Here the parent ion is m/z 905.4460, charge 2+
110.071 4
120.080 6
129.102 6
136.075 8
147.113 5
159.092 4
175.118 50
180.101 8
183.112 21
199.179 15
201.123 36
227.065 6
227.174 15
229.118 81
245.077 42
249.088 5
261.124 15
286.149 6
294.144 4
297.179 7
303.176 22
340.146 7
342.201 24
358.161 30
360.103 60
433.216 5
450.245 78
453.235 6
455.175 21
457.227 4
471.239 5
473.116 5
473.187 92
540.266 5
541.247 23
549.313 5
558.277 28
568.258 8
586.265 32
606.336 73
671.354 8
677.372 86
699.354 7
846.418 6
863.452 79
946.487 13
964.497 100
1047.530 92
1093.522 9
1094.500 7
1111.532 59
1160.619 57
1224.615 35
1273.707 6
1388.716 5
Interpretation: LDEDLLM(ox)TWAGVFQR
Est. probability: 99%
Not ruled out: none close
Modifications: oxidation on M7; Precursor mass error: +0.4 ppm; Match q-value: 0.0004; Order not shown by the fragments: L1-D2
Fragment assignments:
110.071 4 unassigned
120.080 6 imm(F)
129.102 6 unassigned
136.075 8 unassigned
147.113 5 unassigned
159.092 4 imm(W)
175.118 50 y1
180.101 8 unassigned
183.112 21 unassigned
199.179 15 LL-CO internal
201.123 36 a2
227.065 6 DE-H2O internal
227.174 15 LL internal
229.118 81 b2
245.077 42 DE internal
249.088 5 M(ox)T internal
261.124 15 LM(ox) internal
286.149 6 y2-NH3
294.144 4 unassigned
297.179 7 unassigned
303.176 22 y2
340.146 7 b3-H2O
342.201 24 DLL internal
358.161 30 b3
360.103 60 DED internal
433.216 5 y3-NH3
450.245 78 y3
453.235 6 unassigned
455.175 21 b4-H2O
457.227 4 unassigned
471.239 5 unassigned
473.116 5 unassigned
473.187 92 b4
540.266 5 unassigned
541.247 23 unassigned
549.313 5 y4
558.277 28 a5
568.258 8 b5-H2O
586.265 32 b5
606.336 73 y5
671.354 8 unassigned
677.372 86 y6
699.354 7 b6
846.418 6 y7-NH3
863.452 79 y7
946.487 13 y8-H2O
964.497 100 y8
1047.530 92 y9-CH4SO
1093.522 9 y9-H2O
1094.500 7 y9-NH3
1111.532 59 y9
1160.619 57 y10-CH4SO
1224.615 35 y10
1273.707 6 y11-CH4SO
1388.716 5 unassigned

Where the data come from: Digestion protease: trypsin. Measurements were performed with Q Exactive as the instrument.